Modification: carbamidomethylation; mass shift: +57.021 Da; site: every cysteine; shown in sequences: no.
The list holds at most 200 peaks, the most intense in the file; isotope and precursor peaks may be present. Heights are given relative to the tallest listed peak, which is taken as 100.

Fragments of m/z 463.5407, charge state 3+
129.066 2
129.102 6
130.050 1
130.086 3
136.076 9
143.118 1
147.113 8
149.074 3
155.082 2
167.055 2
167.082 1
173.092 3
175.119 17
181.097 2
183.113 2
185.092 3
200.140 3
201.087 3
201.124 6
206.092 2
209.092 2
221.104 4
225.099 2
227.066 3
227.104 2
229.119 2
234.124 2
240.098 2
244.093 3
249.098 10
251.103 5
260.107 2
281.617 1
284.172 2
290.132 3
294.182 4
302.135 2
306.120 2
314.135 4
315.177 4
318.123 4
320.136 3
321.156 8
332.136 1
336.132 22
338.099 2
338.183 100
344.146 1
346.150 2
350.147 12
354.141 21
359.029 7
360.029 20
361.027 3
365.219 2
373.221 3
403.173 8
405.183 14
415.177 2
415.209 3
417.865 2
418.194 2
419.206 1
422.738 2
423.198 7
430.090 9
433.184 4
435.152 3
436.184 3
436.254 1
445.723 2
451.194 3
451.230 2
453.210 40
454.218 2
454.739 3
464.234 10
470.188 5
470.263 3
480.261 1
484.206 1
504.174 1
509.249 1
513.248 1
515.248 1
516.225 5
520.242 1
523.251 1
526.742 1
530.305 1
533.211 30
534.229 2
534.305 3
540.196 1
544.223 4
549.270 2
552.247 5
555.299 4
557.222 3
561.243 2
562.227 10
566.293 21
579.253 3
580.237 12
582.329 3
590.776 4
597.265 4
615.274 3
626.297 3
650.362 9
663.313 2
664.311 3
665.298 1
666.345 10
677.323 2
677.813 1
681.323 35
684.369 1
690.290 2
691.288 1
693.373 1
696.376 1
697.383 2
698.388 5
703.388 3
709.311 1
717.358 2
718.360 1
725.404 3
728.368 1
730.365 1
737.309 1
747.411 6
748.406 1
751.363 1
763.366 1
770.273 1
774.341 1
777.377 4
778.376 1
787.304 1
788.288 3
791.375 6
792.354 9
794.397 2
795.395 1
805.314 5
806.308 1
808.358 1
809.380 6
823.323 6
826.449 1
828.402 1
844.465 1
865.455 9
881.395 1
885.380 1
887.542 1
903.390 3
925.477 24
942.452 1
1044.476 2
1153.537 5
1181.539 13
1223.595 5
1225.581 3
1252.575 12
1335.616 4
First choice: EHSPEQDLDYR (confidence 99%)
Calculated mass: 1387.6004 Da
Matched intensity: 47%
Bonds covered: 8 of 10
Neutral mass: 1387.600 Da
Cleavage: one end was not made by the enzyme
Annotation: {"136.076": "imm(Y)", "167.082": "SP-H2O internal", "175.119": "y1", "185.092": "SP internal", "201.124": "DL-CO internal", "209.092": "PE-H2O internal", "225.099": "HS internal", "227.104": "PE internal", "229.119": "DL internal", "244.093": "QD internal", "249.098": "b2-H2O", "281.617": "b5-H2O^2+", "314.135": "SPE internal", "321.156": "y2-NH3", "336.132": "b3-H2O", "338.183": "y2", "344.146": "DLD internal", "354.141": "b3", "423.198": "a4", "433.184": "b4-H2O", "436.184": "y3-NH3", "451.194": "b4", "453.210": "y3", "470.188": "PEQD internal", "549.270": "y4-NH3", "562.227": "b5-H2O", "566.293": "y4", "580.237": "b5", "663.313": "y5-H2O", "681.323": "y5", "690.290": "b6-H2O", "691.288": "b6-H2O M+1", "791.375": "y6-H2O", "792.354": "y6-NH3", "805.314": "b7-H2O", "809.380": "y6", "823.323": "b7"}

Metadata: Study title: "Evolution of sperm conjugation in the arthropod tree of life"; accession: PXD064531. Sample conditions: organism: Cuerna striata; material: spermatostyles (pooled from several males); extract: SDS-PAGE gel slice, in-gel tryptic digest; fraction: gel slice 2. Enzymatic digestion was performed using trypsin. The spectra were recorded on Orbitrap Fusion Lumos.